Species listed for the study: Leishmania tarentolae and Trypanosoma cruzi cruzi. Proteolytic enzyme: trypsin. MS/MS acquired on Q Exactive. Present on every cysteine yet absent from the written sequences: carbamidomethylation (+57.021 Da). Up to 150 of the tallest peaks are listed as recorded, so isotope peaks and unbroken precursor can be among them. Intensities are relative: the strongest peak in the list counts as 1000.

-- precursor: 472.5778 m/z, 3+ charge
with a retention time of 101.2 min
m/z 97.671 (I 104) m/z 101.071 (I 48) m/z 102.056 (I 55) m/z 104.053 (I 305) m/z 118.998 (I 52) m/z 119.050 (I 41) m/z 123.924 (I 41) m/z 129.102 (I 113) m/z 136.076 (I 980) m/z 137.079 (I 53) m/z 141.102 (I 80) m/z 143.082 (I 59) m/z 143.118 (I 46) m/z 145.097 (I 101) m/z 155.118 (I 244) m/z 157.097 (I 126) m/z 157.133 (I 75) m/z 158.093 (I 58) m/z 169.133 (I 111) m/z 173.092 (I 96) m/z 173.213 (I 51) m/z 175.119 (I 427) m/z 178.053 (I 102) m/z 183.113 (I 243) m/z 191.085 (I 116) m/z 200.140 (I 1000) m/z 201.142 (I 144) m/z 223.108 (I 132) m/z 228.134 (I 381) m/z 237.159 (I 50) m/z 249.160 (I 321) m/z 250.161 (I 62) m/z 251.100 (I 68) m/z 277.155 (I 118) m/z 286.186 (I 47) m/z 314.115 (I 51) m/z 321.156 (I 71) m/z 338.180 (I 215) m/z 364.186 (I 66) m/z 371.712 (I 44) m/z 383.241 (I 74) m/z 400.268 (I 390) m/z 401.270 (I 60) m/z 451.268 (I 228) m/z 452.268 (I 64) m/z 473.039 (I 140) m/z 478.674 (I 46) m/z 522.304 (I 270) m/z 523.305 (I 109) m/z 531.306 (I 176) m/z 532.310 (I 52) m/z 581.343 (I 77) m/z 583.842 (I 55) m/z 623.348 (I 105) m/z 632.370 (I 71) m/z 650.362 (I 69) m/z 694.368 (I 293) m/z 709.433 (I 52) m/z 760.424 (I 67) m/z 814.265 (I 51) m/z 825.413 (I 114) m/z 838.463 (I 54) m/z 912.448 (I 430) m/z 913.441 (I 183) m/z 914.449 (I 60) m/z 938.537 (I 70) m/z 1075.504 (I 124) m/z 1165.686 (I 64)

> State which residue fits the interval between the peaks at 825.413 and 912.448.
The gap is 87.035, which matches serine (S), residue mass 87.032.

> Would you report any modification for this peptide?
No, none to report.

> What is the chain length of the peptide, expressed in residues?
11 residues long.

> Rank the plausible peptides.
{"NILYSMYMPKR": "99%"}

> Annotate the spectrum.
mz,ion
104.053,immonium M
136.076,immonium Y
137.079,immonium Y M+1
158.093,y1-NH3
175.119,y1
200.140,a2
201.142,a2 M+1
223.108,internal YS-CO
228.134,b2
249.160,internal LY-CO
250.161,internal LY-CO M+1
251.100,internal YS
277.155,internal LY
286.186,y2-NH3
364.186,internal LYS
383.241,y3-NH3
400.268,y3
401.270,y3 M+1
531.306,y4
532.310,y4 M+1
694.368,y5
825.413,y6
912.448,y7
1075.504,y8